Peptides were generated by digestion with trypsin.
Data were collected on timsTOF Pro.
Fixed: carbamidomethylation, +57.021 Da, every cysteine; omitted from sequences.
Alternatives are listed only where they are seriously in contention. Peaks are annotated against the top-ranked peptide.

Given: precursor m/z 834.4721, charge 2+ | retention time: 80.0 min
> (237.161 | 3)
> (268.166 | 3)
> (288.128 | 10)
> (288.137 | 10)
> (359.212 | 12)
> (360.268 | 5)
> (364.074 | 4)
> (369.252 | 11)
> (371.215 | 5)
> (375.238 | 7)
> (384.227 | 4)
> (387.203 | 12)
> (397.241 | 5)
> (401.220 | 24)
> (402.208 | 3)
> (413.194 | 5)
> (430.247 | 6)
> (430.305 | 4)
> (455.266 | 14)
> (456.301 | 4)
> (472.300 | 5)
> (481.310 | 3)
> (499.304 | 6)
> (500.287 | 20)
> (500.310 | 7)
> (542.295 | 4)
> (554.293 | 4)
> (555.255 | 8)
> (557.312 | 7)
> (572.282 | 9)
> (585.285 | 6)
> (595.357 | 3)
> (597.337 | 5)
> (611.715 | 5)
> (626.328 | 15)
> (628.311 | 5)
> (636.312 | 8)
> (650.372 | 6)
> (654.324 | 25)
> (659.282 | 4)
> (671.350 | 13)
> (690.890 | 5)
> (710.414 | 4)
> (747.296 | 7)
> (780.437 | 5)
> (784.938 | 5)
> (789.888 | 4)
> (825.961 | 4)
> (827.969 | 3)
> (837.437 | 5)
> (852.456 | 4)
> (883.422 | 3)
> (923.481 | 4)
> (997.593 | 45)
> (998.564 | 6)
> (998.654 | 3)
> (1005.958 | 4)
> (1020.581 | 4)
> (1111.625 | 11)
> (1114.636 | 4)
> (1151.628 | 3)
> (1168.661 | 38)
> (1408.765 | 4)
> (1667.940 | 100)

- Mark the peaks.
  m/z 430.31: y4
m/z 997.59: y9
m/z 499.30: y9 2+
m/z 1111.63: y10
m/z 1168.66: y11
m/z 784.94: y15 2+
m/z 288.14: b3
m/z 387.20: b4
m/z 500.29: b5
m/z 557.31: b6
m/z 671.35: b7
m/z 1408.77: b14
m/z 1151.63: y11-NH3
m/z 654.32: b7-NH3
m/z 359.21: a4
m/z 825.96: prec-NH3 2+
m/z 1667.94: prec
m/z 384.23: internal VLGN
m/z 401.22: internal GMVL

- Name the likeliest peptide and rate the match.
  VGMVLGNPEIIDAVLK, high, 99%

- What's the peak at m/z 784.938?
  The signal at m/z 784.938 corresponds to y15 2+, namely the last 15 residues (GMVLGNPEIIDAVLK), charge 2+.

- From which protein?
  Aminotransferase (BKM63_03935, A0A1J7CC71), residues 246 to 261 (other genes whose proteins hold it: 1).

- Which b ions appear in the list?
  b3, b4, b5, b6, b7 and b14.

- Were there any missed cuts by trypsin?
  None were missed.